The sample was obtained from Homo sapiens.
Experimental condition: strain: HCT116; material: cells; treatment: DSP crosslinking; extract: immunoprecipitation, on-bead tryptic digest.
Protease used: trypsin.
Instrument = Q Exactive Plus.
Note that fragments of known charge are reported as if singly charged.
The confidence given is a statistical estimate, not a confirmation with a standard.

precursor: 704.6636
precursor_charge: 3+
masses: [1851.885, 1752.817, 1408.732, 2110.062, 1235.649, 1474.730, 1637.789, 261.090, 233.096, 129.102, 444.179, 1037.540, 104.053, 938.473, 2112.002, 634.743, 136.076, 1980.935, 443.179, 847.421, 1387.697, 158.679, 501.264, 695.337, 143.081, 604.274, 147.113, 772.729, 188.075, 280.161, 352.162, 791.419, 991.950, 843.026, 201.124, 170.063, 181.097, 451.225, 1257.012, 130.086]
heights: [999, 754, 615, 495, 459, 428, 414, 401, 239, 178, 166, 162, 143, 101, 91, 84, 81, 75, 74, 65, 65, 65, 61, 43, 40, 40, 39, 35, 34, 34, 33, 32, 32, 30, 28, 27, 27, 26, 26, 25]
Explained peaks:
147.11 → y1
604.27 → y5
501.26 → y8 2+
1387.70 → y12
1474.73 → y13
1637.79 → y14
1752.82 → y15
1851.89 → y16
1980.94 → y17
261.09 → b2
129.10 → y1-H2O
130.09 → y1-NH3
201.12 → y2-NH3
233.10 → a2
104.05 → imm. M
136.08 → imm. Y
First choice: MEVDYSATVDQRLPEC(+57.02)AK [99%]
Share of listed intensity explained: 59% | Protein match: 26S proteasome non-ATPase regulatory subunit 12 (PSMD12, O00232) | Protein positions: 16-33 | Residues the ladder does not order: A7-D10, Q11-L13, P14-A17